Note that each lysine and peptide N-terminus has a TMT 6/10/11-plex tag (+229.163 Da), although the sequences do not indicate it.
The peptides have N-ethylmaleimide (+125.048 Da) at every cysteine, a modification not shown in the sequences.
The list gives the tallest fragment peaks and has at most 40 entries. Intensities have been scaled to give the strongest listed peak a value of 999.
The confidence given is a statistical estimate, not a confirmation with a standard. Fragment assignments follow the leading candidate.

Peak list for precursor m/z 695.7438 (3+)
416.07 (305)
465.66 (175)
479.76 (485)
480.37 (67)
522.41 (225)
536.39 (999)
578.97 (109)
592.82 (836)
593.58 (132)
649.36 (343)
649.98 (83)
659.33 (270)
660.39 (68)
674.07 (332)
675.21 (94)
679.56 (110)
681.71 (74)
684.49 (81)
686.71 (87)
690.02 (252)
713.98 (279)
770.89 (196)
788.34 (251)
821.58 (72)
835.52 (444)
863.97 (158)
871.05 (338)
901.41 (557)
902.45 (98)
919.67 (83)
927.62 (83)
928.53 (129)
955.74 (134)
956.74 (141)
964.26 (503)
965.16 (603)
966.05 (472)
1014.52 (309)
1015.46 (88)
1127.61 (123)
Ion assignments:
659.33 y6
788.34 y7
901.41 y8
1014.52 y9
1127.61 y10
863.97 y13++
479.76 b4++
536.39 b5++
592.82 b6++
649.36 b7++
713.98 b8++
770.89 b9++
835.52 b10++
871.05 b11++
927.62 b12++
416.07 b3++ or y4
690.02 precursor-H2O+++
660.39 y6 M+1
902.45 y8 M+1
1015.46 y9 M+1
Best match: EKNQLILENEALGR
Match confidence: 0.99
Close rivals: -
PTMs: only the fixed ones
Formula: C85[13C]8H159N23[15N]2O28
Monoisotopic mass: 2084.1995 Da
Explained intensity: 64%
Bonds covered: 10 of 13
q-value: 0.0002
Source protein: Golgin-45 (Blzf1, Q8R2X8)
Species: Mus musculus
Measured neutral mass: 2084.210 Da

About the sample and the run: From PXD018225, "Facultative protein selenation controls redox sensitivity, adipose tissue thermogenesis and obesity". Species of origin: Mus musculus. Proteins were cut into peptides with trypsin. The instrument in this experiment was LTQ Orbitrap Velos; ions were fragmented by CID. The fragment scans are low resolution (about ±0.5 m/z).